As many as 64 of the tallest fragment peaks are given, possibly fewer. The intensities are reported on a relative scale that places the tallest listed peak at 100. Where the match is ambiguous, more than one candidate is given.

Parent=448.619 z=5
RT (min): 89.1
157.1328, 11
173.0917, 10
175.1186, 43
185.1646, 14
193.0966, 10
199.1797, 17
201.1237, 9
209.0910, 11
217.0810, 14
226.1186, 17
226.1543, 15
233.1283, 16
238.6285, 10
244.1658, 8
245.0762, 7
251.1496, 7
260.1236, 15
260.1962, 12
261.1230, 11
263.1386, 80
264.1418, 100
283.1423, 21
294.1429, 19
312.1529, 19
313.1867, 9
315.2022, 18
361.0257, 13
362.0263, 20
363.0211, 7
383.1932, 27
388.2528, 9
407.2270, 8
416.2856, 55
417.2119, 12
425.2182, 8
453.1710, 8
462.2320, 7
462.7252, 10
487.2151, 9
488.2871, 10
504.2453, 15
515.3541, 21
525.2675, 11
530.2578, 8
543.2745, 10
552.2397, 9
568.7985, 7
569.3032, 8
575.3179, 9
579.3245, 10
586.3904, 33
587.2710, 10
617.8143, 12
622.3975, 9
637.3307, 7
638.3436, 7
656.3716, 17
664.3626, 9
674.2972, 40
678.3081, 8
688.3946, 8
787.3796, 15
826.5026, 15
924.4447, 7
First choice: DKPYFDAEHVIHISHGW[Dioxidation]R
Conf.: 0.85
PTMs: dioxidation on W17
Chemical formula: C102H143N29O29
Theoretical neutral mass: 2238.0606 Da
Backbone bonds with an ion: 9 of 17
Source protein: Glycerol-1-phosphate phosphohydrolase 1 (GPP1, P41277)
Protein positions: 40-57
Protein's organism: Saccharomyces cerevisiae
Observed mass: 2238.059 Da
Order not fixed by the main ion series: D1-Y4, D6-E8, V10-I11, H15-W17
Peak identities: y1 at 175.12, b2-H2O at 226.12, y4++ at 294.14, a3 at 313.19, y10+++ at 425.22, internal DAEH at 453.17, y7++ at 462.73, b4-NH3 at 487.22, b4 at 504.25, y13+++ at 530.26, b9++ at 552.24, y9++ at 568.80, y9++ M+1 at 569.30, y4 at 587.27, y10++ at 637.33, y5 at 674.30, y6 at 787.38, y7 at 924.44

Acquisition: The sample was obtained from Saccharomyces cerevisiae. The enzyme used for digestion was trypsin. Instrument used: Q Exactive.